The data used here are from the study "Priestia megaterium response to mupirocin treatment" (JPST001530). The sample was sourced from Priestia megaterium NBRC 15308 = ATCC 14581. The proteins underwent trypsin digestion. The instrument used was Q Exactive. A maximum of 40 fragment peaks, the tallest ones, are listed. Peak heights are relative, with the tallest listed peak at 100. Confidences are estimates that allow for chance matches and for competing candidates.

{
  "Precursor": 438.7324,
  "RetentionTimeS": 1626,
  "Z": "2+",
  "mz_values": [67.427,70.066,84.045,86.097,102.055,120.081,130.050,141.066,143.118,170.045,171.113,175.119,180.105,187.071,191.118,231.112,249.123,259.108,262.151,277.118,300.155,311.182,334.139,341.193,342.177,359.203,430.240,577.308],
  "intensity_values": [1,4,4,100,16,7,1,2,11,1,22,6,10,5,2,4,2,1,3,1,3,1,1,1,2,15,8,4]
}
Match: LGEFAPSR (prob. 99%)
PTMs: none
Formula: C39H61N11O12
Calculated mass: 875.4501 Da
Matched intensity: 91%
Source protein: Small ribosomal subunit protein uS19 (rpsS, A0A0B6AYV7)
Neutral mass: 875.450 Da
Order not fixed by the main ion series: L1-G2
Identified fragments: 70.066 immonium P; 84.045 immonium E-H2O; 86.097 immonium L/I; 102.055 immonium E; 120.081 immonium F; 143.118 a(2); 171.113 b(2); 175.119 y(1); 187.071 internal GE; 249.123 internal EF-CO; 259.108 internal EF-H2O; 262.151 y(2); 277.118 internal EF; 300.155 b(3); 334.139 internal GEF; 341.193 y(3)-H2O; 342.177 y(3)-NH3; 359.203 y(3); 430.240 y(4); 577.308 y(5)